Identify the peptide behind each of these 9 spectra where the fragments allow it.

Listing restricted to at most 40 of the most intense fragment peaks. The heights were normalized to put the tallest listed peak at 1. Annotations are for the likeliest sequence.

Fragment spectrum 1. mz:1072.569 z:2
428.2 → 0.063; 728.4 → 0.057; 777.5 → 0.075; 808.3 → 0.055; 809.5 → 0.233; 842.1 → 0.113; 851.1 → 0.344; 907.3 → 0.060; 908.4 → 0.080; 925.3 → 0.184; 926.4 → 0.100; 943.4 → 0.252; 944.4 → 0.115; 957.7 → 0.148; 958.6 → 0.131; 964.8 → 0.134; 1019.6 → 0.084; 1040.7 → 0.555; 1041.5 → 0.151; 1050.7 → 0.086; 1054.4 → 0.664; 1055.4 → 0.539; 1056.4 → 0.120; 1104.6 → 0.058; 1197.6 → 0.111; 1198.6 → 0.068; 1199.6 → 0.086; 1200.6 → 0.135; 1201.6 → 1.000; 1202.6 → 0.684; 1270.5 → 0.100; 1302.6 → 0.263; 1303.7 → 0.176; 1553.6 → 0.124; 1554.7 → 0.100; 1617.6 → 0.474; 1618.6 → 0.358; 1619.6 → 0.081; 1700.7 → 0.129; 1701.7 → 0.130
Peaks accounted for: -
Hits: no confident match

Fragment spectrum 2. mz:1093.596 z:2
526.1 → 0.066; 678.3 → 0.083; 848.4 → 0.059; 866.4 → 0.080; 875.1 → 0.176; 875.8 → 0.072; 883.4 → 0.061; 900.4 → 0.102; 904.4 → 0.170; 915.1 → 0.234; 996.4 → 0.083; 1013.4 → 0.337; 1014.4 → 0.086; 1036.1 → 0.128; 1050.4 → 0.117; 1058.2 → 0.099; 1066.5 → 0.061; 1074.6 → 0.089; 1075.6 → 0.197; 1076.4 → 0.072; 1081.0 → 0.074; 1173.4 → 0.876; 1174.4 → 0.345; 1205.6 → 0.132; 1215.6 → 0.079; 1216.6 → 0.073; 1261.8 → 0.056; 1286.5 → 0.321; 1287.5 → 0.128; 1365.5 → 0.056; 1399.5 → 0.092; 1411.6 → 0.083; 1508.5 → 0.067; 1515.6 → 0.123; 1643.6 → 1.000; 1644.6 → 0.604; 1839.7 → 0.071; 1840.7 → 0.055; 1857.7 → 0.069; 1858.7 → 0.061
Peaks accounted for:
* 678.3 = y6+
* 848.4 = y8+
* 1173.4 = y11+
* 1286.5 = y12+
* 1399.5 = y13+
* 1643.6 = y15+
* 915.1 = y16++
* 1036.1 = y18++
* 900.4 = b7+
* 1013.4 = b8+
* 1857.7 = b16+
* 526.1 = b4-NH3+
* 883.4 = b7-NH3+
* 996.4 = b8-NH3+
* 1014.4 = b8+ isotope
* 1174.4 = y11+ isotope
* 1287.5 = y12+ isotope
* 1644.6 = y15+ isotope
* 1858.7 = b16+ isotope
Hits:
#1 DLEK(cam)PFLLPVEAVYSVPGR (0.70)

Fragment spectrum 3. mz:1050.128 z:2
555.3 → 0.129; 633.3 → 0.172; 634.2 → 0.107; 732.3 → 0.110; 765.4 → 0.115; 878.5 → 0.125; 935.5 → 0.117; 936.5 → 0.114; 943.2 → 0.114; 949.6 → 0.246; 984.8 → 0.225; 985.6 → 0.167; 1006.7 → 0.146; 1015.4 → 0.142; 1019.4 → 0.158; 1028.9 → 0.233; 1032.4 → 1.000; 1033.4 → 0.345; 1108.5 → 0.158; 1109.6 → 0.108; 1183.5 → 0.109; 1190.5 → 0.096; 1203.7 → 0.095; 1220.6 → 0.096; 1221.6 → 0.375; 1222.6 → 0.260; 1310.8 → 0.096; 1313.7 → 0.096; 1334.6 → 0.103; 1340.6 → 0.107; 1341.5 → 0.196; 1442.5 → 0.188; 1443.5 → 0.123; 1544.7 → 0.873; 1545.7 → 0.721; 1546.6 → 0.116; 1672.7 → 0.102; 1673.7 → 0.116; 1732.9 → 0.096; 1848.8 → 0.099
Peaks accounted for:
* 1108.5 = y10+
* 1221.6 = y11+
* 1544.7 = y14+
* 1672.7 = y15+
* 555.3 = b5+
* 1732.9 = b16+
* 633.3 = y6-NH3+
* 765.4 = b7+ or y7+
* 878.5 = b8+ or y8+
* 1203.7 = b11-H2O+ or y11-H2O+
* 1334.6 = y12+ or b12+
* 1109.6 = y10+ isotope
* 1222.6 = y11+ isotope
* 1545.7 = y14+ isotope
* 1673.7 = y15+ isotope
Hits:
#1 LSILQPLILETLDALVDPK(+8) (0.99)
Bonds covered: 5 of 18
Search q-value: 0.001

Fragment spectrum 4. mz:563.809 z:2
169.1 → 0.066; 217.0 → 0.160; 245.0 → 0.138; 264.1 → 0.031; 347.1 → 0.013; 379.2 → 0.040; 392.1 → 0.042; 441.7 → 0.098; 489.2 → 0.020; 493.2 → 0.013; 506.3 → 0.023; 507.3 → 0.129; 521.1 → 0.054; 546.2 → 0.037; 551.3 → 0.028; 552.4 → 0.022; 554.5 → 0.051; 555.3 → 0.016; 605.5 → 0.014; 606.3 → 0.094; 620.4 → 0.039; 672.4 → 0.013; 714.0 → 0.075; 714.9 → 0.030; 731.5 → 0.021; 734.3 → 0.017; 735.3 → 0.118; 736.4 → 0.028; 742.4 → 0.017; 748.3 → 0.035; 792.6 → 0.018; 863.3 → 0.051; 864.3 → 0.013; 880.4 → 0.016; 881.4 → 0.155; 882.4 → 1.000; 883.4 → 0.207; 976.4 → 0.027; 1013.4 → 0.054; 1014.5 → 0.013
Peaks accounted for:
* 264.1 = y2+
* 379.2 = y3+
* 507.3 = y4+
* 606.3 = y5+
* 735.3 = y6+
* 882.4 = y7+
* 441.7 = y7++
* 1013.4 = y8+
* 245.0 = b2+
* 392.1 = b3+
* 521.1 = b4+
* 620.4 = b5+
* 748.3 = b6+
* 863.3 = b7+
* 976.4 = b8+
* 489.2 = y4-H2O+
* 217.0 = a2+
* 736.4 = y6+ isotope
* 883.4 = y7+ isotope
* 1014.5 = y8+ isotope
Hits:
#1 IMFEVQDLK(+4) (0.99)
Bonds covered: 8 of 8
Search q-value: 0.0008

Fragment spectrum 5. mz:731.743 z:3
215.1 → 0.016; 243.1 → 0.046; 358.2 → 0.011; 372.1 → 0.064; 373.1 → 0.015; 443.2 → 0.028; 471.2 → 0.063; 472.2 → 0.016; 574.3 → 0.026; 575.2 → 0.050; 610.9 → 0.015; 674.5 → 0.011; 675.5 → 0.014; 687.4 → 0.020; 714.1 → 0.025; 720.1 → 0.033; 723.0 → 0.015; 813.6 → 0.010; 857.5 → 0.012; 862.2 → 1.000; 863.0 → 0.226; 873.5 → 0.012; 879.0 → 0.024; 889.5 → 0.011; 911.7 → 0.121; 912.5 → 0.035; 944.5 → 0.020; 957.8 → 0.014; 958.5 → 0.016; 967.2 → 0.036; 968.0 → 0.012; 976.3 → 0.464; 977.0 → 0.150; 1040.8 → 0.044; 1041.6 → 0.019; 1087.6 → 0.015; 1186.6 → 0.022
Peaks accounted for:
* 862.2 = y15++
* 575.2 = y15+++
* 911.7 = y16++
* 976.3 = y17++
* 1040.8 = y18++
* 243.1 = b2+
* 372.1 = b3+
* 471.2 = b4+
* 967.2 = y17-H2O++
* 443.2 = a4+
* 373.1 = b3+ isotope
* 472.2 = b4+ isotope
Hits:
#1 IEEVPELPLVVEDK(+4)VEGYK(+4) (0.90)
Bonds covered: 4 of 18
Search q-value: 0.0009

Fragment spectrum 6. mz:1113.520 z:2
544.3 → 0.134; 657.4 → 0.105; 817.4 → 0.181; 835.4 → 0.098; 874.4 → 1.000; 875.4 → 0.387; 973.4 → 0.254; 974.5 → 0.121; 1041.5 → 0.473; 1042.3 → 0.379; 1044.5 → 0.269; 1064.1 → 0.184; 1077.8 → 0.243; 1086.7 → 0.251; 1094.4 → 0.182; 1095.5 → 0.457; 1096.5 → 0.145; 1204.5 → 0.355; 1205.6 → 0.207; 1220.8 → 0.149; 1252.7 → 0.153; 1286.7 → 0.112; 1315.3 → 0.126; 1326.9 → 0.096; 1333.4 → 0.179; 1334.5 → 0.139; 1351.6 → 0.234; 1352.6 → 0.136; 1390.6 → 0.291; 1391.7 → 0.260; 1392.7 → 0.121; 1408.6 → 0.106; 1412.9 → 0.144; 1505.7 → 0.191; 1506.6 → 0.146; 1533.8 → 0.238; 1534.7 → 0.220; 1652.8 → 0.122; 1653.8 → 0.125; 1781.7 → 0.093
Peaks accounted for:
* 544.3 = y4+
* 657.4 = y5+
* 817.4 = y6+
* 874.4 = y7+
* 973.4 = y8+
* 1044.5 = y9+
* 1204.5 = y10+
* 1505.7 = y12+
* 1652.8 = y13+
* 1781.7 = y14+
* 835.4 = b8+
* 1351.6 = b12+
* 1408.6 = b13+
* 1390.6 = y11+ or b13-H2O+
* 875.4 = y7+ isotope
* 974.5 = y8+ isotope
* 1205.6 = y10+ isotope
* 1352.6 = b12+ isotope
* 1506.6 = y12+ isotope
* 1653.8 = y13+ isotope
Hits:
#1 IGSSVEFDWC(cam)AVGC(cam)IQQLR as its M+1 isotope (0.90)
Bonds covered: 11 of 18

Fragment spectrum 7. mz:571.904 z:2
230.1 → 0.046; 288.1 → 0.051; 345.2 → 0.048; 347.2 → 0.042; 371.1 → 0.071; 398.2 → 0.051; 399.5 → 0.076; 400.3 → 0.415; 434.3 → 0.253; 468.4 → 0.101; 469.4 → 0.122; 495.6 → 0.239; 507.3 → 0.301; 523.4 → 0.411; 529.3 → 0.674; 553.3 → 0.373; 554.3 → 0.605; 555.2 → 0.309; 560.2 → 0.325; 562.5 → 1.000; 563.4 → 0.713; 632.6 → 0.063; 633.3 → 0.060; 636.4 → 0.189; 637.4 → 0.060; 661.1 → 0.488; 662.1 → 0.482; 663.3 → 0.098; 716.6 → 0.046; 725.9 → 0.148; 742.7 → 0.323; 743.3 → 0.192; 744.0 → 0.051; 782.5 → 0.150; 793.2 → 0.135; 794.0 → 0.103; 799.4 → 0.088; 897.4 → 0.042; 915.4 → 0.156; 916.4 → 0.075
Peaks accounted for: -
Hits: no confident match

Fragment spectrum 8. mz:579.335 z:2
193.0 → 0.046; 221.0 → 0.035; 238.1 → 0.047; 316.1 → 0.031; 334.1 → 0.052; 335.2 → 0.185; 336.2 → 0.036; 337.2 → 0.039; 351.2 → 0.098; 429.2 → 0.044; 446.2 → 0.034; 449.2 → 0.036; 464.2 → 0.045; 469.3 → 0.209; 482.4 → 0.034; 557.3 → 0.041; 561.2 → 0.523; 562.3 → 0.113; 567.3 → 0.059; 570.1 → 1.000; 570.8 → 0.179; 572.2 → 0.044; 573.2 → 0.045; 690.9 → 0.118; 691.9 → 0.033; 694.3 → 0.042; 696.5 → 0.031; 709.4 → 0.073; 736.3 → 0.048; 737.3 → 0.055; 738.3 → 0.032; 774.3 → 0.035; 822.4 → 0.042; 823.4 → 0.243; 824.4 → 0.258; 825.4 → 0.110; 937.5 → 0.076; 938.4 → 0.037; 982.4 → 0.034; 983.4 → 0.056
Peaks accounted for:
* 238.1 = y2+
* 335.2 = y3+
* 464.2 = y4+
* 709.4 = y6+
* 824.4 = y7+
* 937.5 = y8+
* 469.3 = y8++
* 221.0 = b2+
* 334.1 = b3+
* 449.2 = b4+
* 694.3 = b6+
* 823.4 = b7+
* 446.2 = y4-H2O+
* 316.1 = b3-H2O+
* 193.0 = a2+
* 570.1 = precursor-H2O++
* 825.4 = y7+ isotope
* 938.4 = y8+ isotope
Hits:
#1 GYLDK(+4)LEPSK(+4) (0.99)
Bonds covered: 6 of 9
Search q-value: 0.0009

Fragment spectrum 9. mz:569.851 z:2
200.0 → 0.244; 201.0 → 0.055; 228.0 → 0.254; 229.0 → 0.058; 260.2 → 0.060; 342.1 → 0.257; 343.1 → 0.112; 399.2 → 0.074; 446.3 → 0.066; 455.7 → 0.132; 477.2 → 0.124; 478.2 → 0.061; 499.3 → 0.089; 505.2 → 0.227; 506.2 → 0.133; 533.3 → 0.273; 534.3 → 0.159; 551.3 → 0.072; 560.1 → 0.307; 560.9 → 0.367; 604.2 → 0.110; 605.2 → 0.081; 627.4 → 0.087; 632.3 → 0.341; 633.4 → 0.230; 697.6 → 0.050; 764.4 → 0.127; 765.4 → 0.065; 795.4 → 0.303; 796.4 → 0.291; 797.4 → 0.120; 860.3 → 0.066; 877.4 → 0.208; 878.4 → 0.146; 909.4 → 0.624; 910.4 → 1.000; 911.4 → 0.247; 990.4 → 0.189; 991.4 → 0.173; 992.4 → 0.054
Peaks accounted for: -
Hits: unassigned

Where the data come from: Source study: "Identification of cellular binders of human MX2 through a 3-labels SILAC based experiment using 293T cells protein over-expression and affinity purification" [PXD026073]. Taxonomy: Homo sapiens. The digestion used trypsin. Note that the instrument was LTQ Orbitrap Velos. The fragment scans are low resolution (about ±0.5 m/z).